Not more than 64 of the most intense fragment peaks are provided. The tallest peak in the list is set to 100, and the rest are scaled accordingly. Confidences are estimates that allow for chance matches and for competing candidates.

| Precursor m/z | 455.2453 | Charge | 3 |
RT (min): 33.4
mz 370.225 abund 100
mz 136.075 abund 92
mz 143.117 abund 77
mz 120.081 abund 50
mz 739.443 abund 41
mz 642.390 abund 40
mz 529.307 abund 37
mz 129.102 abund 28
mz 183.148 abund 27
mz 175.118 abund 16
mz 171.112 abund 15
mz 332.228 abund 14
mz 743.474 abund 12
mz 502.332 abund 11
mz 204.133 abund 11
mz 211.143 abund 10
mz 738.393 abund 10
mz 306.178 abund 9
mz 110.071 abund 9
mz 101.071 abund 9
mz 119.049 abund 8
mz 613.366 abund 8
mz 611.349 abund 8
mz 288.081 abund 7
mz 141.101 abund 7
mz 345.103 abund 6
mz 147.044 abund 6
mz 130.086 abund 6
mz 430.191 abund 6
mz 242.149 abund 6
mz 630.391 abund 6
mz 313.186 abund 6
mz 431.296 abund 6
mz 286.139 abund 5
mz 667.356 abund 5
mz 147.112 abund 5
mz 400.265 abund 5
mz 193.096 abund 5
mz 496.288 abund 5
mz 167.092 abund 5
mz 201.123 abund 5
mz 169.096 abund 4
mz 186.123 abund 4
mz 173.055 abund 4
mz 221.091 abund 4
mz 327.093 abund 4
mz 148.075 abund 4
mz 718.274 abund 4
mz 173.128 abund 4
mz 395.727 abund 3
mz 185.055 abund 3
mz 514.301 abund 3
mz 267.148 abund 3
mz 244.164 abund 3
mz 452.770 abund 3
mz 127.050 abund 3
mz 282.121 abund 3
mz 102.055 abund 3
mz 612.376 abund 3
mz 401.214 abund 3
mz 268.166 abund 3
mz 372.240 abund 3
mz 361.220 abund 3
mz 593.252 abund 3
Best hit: YGDDGILQAVK[Carbamidomethyl]K (prob. 0.75)
Labelled peaks: 101.071 -> immonium Q, 129.102 -> y1-H2O, 130.086 -> y1-NH3, 136.075 -> immonium Y, 147.112 -> y1, 193.096 -> a2, 221.091 -> b2, 286.139 -> internal DGI, 288.081 -> internal GDD, 313.186 -> internal LQA, 332.228 -> y2, 345.103 -> internal GDDG, 372.240 -> y6++, 431.296 -> y3, 502.332 -> y4, 613.366 -> y5-NH3, 630.391 -> y5, 743.474 -> y6

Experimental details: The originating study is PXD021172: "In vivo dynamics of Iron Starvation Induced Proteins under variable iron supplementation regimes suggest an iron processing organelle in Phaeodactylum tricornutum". The material is from Phaeodactylum tricornutum. Conditions of this sample: material: cells. Digested with trypsin. The instrument used was Q Exactive Plus.